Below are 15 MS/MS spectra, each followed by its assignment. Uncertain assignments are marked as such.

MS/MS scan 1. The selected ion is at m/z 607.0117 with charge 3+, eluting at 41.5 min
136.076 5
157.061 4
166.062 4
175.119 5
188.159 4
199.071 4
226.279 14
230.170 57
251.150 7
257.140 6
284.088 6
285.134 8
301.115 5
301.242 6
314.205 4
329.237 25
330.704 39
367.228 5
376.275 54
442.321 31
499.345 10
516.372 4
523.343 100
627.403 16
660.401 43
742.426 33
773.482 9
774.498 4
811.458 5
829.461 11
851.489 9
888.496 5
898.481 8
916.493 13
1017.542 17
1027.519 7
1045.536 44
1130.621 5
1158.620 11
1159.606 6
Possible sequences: no peptide assigned
Precursor neutral mass: 1818.013 Da

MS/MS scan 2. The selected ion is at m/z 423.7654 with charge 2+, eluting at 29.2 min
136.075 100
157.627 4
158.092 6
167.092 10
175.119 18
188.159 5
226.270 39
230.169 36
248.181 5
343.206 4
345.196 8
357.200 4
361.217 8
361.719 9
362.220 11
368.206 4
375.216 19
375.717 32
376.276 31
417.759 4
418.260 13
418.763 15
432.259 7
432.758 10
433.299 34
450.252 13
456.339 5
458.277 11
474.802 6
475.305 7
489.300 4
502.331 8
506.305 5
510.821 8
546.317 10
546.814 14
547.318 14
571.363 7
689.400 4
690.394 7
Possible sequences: unassigned
Precursor neutral mass: 845.516 Da

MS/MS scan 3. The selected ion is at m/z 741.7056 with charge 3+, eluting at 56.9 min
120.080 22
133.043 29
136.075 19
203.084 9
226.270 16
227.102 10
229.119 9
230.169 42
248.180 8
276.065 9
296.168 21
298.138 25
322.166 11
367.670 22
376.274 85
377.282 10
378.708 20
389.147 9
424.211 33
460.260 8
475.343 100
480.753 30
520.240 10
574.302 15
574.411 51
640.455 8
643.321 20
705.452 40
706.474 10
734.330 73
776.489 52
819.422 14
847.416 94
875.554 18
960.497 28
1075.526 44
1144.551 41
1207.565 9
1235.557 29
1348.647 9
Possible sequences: no reliable match
Precursor neutral mass: 2222.095 Da

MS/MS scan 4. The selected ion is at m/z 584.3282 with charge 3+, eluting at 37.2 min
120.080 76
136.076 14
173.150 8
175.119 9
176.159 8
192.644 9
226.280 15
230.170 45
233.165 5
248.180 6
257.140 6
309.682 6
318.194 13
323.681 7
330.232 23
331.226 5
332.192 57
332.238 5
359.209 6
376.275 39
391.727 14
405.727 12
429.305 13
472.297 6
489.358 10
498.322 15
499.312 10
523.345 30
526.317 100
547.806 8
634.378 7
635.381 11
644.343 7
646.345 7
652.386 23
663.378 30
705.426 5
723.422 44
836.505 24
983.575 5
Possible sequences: no peptide assigned
Precursor neutral mass: 1749.963 Da

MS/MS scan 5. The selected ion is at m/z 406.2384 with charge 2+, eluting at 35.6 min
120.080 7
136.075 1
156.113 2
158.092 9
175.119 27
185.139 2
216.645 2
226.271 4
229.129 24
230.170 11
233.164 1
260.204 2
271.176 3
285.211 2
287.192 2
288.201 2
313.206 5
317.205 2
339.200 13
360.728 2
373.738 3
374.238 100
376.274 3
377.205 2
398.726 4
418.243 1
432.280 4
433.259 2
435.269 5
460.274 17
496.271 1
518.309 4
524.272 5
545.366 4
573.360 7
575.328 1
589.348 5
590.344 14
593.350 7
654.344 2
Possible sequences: no reliable match
Precursor neutral mass: 810.462 Da

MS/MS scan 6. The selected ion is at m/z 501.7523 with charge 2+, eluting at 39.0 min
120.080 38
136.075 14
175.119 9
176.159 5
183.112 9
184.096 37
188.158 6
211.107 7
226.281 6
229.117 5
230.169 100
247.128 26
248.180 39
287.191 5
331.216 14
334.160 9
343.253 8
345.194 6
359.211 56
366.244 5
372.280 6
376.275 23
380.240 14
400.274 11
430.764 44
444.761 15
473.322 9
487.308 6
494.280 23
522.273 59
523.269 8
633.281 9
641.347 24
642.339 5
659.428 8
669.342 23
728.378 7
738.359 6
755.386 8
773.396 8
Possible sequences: none found
Precursor neutral mass: 1001.490 Da

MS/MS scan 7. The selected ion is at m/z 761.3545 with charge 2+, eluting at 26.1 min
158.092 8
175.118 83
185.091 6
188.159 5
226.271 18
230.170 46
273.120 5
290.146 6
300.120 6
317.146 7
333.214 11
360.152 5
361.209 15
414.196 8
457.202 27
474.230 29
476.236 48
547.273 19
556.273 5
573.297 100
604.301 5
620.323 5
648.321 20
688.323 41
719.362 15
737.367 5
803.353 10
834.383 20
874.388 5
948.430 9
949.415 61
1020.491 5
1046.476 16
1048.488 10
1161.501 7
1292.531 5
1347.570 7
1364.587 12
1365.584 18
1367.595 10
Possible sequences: unassigned
Precursor neutral mass: 1520.694 Da

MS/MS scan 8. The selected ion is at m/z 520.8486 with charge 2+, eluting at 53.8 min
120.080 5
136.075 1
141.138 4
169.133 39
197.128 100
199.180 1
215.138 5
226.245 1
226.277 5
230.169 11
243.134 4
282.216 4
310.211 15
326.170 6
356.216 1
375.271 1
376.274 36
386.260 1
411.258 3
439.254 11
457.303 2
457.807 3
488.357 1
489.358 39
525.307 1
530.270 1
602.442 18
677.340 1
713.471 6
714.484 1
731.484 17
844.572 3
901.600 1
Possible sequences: none found
Precursor neutral mass: 1039.683 Da

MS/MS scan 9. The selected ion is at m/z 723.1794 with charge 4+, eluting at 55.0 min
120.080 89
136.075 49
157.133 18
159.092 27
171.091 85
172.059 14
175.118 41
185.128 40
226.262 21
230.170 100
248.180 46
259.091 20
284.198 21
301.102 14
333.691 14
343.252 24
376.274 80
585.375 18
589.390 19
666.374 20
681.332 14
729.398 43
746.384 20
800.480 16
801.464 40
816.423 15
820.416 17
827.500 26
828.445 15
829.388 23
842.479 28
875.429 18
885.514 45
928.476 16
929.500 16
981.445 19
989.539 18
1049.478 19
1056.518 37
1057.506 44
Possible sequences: no reliable match
Precursor neutral mass: 2888.688 Da

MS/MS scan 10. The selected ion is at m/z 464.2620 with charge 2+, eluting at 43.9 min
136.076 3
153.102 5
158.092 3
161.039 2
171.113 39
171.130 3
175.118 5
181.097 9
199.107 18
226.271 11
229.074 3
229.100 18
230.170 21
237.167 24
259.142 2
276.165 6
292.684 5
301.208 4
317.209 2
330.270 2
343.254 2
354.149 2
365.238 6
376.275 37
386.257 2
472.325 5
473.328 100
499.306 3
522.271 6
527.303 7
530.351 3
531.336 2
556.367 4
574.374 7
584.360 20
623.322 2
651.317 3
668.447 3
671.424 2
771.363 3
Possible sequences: no reliable match
Precursor neutral mass: 926.509 Da

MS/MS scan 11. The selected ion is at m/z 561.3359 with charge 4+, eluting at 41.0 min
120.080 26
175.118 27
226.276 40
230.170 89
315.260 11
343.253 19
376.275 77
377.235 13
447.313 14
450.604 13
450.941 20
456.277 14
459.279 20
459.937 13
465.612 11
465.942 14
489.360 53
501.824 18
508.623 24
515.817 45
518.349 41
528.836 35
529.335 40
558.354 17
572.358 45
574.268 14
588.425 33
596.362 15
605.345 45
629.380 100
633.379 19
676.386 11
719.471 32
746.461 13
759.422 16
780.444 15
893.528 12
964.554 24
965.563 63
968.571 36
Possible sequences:
1. [TMT6plex]-SK[TMT6plex]ENLLNHEMVLK[TMT6plex] - 0.98
Modifications: a TMT 6/10/11-plex tag on the N-terminus, a TMT 6/10/11-plex tag on K2 and a TMT 6/10/11-plex tag on K13
Precursor neutral mass: 2241.314 Da
Identified fragments: 230.17 [tag ion], 376.28 [y1], 459.28 [b4++], 465.61 [b8+++], 465.94 [b8+++ isotope], 489.36 [y2], 508.62 [b9+++], 515.82 [b5++], 572.36 [b6++], 588.43 [y3], 629.38 [b7++], 719.47 [y4]

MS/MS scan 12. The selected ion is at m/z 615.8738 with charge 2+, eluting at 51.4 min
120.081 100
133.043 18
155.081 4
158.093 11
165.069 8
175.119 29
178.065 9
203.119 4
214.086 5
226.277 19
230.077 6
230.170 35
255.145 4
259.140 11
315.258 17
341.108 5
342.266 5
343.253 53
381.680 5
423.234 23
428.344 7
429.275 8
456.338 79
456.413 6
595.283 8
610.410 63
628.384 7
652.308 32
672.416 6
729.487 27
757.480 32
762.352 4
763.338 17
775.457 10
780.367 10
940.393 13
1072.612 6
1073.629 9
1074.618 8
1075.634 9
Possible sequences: unassigned
Precursor neutral mass: 1229.733 Da

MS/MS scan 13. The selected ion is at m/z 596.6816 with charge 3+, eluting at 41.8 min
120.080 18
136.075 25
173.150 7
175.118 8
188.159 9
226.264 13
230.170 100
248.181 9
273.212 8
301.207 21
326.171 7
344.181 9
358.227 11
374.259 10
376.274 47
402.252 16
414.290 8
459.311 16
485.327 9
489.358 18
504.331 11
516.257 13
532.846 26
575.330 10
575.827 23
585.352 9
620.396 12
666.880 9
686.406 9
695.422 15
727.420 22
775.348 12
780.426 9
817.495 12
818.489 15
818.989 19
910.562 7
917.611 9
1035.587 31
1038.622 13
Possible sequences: no reliable match
Precursor neutral mass: 1787.023 Da

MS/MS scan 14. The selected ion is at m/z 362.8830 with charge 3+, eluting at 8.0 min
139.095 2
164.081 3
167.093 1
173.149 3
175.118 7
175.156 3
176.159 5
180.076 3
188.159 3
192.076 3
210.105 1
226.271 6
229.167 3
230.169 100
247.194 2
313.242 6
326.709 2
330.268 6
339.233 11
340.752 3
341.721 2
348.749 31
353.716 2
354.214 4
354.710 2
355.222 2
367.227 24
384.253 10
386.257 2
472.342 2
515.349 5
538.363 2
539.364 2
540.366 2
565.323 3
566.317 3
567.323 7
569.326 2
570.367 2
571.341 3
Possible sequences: no peptide assigned
Precursor neutral mass: 1085.627 Da

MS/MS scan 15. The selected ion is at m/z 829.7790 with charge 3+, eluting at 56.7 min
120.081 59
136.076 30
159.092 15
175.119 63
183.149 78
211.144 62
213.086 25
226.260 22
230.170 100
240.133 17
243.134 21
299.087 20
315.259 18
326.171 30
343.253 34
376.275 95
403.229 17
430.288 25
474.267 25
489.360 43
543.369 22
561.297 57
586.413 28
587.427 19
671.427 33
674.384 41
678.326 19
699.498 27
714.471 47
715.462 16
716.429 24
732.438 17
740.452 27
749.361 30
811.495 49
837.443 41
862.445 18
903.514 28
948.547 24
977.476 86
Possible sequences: unassigned
Precursor neutral mass: 2486.315 Da

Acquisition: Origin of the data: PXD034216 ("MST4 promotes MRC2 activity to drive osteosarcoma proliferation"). The sample was obtained from Homo sapiens. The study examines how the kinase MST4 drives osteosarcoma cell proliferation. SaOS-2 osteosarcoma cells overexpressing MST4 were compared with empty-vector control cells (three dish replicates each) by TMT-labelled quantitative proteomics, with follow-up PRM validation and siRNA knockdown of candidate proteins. Sample details: strain: SaOS-2; material: osteosarcoma cells; tmt mix: MST4 overexpression and empty vector control, three replicates each. Digestion was done with trypsin. Recorded with HCD fragmentation (instrument: Orbitrap Fusion).